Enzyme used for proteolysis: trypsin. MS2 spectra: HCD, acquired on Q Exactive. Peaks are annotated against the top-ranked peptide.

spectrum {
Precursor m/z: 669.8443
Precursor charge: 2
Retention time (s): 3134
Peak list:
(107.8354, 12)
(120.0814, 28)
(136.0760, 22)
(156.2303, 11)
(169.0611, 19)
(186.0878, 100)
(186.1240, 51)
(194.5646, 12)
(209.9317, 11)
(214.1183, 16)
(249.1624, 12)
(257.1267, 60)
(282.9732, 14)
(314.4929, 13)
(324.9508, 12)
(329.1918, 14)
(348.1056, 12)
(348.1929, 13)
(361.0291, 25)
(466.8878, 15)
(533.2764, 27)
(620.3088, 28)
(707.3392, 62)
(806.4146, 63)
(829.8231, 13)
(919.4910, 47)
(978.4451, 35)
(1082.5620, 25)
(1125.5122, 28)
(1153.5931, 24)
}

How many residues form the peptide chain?
13 residues long.

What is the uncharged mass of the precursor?
A neutral mass of 1337.674 Da follows from (m/z − 1.00728) × 2.

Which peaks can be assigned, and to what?
y3 = 329.1918; y6 = 620.3088; y7 = 707.3392; y9 = 919.4910; y10 = 1082.5620; y11 = 1153.5931; b2 = 186.0878; b3 = 257.1267; b5 = 533.2764; b8 = 806.4146; b2-NH3 = 169.0611; int. AYI = 348.1929; immonium F = 120.0814; immonium Y = 136.0760

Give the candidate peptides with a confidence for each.
GQAYIVSSGFSSK[Label:13C(6)15N(2)]
ID confidence: secure, 99%

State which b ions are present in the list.
b2, b3, b5 and b8.

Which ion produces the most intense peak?
m/z 186.0878 is labelled b2, which refers to the first 2 residues (GQ), charge 1+.

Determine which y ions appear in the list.
y3, y6, y7, y9, y10 and y11.